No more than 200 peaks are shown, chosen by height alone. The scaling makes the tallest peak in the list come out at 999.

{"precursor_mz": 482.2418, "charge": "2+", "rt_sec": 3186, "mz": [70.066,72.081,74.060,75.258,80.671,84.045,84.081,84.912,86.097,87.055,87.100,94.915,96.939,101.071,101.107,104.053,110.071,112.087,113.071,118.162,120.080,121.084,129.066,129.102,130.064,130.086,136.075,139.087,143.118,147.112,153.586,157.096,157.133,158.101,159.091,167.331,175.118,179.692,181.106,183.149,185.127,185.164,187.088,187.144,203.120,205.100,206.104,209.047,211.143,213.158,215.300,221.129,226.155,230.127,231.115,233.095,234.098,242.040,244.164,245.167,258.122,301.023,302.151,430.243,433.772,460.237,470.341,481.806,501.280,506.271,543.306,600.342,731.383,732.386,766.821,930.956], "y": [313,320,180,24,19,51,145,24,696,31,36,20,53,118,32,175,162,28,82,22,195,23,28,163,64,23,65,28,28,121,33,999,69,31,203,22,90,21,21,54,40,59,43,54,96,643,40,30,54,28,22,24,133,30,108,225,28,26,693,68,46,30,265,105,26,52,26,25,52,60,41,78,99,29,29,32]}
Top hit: TMMVAWPK
Reliability: 0.99
Modifications: none
Formula: C44H70N10O10S2
Monoisotopic mass: 962.4718 Da
Mass error: -2.8 ppm
Bond coverage: 6 of 7
Source protein: Uncharacterized protein (NITMOv2_0482, A0A0K2G7J4)
Position in protein: 152-159
Precursor neutral mass: 962.469 Da
Fragment ions: 70.07: P immonium, 72.08: V immonium, 74.06: a1+, 84.08: K-NH3 immonium, 101.11: K immonium, 104.05: M immonium, 129.10: y1-H2O+, 130.09: y1-NH3+, 147.11: y1+, 159.09: W immonium, 203.12: int(MV-CO), 205.10: a2+, 206.10: a2+ M+1, 226.16: y2-H2O+, 230.13: int(AW-CO), 231.12: int(MV), 233.10: b2+, 234.10: b2+ M+1, 244.16: y2+, 245.17: y2+ M+1, 258.12: int(AW), 302.15: int(MVA), 430.24: y3+, 501.28: y4+, 600.34: y5+, 731.38: y6+, 732.39: y6+ M+1

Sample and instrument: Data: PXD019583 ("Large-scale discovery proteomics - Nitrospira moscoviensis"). The sample material stems from Nitrospira moscoviensis. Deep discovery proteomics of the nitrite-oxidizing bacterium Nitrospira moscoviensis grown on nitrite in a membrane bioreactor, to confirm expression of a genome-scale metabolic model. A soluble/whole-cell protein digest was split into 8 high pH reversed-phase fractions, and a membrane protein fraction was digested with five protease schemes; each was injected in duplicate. Proteolysis: trypsin. Data were collected on Q Exactive.